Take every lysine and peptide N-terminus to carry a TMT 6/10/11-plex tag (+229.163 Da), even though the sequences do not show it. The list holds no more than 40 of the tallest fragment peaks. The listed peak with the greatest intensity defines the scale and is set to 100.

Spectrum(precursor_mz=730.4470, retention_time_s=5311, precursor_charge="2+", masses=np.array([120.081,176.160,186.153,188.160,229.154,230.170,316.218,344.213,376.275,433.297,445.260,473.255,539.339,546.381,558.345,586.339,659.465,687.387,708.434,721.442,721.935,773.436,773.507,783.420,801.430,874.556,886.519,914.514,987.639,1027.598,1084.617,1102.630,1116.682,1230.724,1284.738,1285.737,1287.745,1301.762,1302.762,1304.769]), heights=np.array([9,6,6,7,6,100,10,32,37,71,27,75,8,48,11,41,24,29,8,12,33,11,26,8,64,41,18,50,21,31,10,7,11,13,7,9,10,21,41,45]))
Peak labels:
tag ion 230.170
b2 473.255
y2 433.297
b5 801.430
b6 914.514
y3 546.381
b3 586.339
y6 874.556
y1 376.275
precursor-NH3^2 721.935
b1 344.213
b7 1027.598
b4 687.387
a2 445.260
y5 773.507
y4 659.465
y7 987.639
a6 886.519
precursor-H2O^2 721.442
a5 773.436
y8 1116.682
a3 558.345
b8 1084.617
a1 316.218
b5-H2O 783.420
First choice: NELTNLLGK
How sure: 0.99
PTMs: only the fixed ones | Chemical formula: C59[13C]8H116N14[15N]2O19 | Calculated monoisotopic mass: 1458.8812 Da | Matched intensity: 81% | Cleavages seen: 8 of 8 | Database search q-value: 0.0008 | Order taken from the database: none

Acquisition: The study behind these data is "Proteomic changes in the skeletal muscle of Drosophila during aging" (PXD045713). The sample was obtained from Drosophila melanogaster. Experimental condition: run type: fraction series; strain: w1118; material: thorax (skeletal muscle), male; mixed conditions: age 1 week and 8 weeks; fraction: 3. Proteins were subjected to digestion with trypsin. The peptide ions were fragmented by HCD; the mass spectrometer was Orbitrap Fusion.